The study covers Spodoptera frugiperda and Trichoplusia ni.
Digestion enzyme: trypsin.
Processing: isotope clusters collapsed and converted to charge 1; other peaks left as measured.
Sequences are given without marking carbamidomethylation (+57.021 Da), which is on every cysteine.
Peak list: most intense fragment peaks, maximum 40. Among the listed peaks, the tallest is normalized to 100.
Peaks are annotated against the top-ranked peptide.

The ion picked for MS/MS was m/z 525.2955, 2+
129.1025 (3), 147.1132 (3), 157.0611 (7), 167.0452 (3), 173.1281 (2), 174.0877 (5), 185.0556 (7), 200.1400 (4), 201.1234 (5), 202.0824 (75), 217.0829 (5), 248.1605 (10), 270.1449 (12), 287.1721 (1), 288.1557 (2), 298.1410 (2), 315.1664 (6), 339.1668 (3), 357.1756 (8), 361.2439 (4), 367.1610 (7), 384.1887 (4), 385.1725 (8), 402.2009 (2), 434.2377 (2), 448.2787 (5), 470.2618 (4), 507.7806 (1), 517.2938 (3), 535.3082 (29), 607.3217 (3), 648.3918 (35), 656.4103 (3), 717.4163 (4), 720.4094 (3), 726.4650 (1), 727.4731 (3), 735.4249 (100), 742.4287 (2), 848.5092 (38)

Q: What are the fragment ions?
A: 129.1025: y1-H2O, 147.1132: y1, 173.1281: int. IS-CO, 174.0877: a2, 185.0556: b2-NH3, 201.1234: int. IS, 202.0824: b2, 248.1605: y2, 270.1449: int. SIS-H2O, 287.1721: a3, 288.1557: int. SIS, 298.1410: b3-NH3, 315.1664: b3, 361.2439: y3, 384.1887: b4-H2O, 385.1725: b4-NH3, 402.2009: b4, 448.2787: y4, 517.2938: y5-H2O, 535.3082: y5, 648.3918: y6, 717.4163: y7-H2O, 735.4249: y7, 848.5092: y8

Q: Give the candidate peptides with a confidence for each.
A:
- SNISISSLTK (secure, 99%)

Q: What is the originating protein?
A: Nucleolar protein dao-5-like (LOC113504951, A0A7E5WR87, Trichoplusia ni), residues 608 to 617.

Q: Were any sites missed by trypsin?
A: Zero.

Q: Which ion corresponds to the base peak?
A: The ion observed at m/z 735.4249 is y7. It represents the last 7 residues (SISSLTK), charge 1+.

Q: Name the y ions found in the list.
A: y1, y2, y3, y4, y5, y6, y7 and y8.